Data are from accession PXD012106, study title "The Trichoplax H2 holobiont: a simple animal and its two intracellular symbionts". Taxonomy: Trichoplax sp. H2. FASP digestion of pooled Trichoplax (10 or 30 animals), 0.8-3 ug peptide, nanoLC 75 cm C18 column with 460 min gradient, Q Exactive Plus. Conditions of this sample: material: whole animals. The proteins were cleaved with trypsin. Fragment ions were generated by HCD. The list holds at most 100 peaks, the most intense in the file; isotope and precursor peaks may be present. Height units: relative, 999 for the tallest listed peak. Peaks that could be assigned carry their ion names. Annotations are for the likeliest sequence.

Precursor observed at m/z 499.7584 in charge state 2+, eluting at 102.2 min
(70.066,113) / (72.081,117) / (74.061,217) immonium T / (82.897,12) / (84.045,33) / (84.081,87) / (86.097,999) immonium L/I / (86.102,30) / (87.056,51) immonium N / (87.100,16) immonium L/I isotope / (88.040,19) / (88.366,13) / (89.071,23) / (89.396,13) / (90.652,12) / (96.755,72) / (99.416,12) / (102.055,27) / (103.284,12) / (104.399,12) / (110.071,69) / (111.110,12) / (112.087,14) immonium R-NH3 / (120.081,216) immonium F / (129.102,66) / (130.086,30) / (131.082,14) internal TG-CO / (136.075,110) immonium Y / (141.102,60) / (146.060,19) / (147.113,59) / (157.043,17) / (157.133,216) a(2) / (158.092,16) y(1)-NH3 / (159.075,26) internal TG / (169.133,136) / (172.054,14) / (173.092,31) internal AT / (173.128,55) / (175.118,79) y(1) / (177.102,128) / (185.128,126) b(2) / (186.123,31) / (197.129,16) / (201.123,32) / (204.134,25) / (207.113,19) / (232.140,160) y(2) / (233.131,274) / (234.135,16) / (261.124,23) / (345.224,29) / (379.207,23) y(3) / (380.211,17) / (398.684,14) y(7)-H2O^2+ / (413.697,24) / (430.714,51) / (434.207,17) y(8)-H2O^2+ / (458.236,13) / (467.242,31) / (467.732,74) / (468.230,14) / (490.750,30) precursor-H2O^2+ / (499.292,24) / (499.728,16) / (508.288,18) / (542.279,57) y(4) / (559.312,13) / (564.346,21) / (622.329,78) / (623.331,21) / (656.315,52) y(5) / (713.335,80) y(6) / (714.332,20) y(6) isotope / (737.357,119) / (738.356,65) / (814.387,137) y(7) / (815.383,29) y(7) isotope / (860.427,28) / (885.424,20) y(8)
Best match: IATGNYFGR [99%]
Modifications: none; Calculated monoisotopic mass: 997.4981 Da; Error: +4.1 ppm; Matched intensity: 54%; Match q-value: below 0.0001; Protein: Perlecan-like perl 1 protein (perl 1, A0A0F6QN00); Observed mass: 997.502 Da; Order taken from the database: none
Probable co-eluting peptide: M[Oxidation]IDNYLGR (2+), giving b(2) 261.124, y(3) 345.224, y(4) 508.288, y(5) 622.329, y(6) 737.357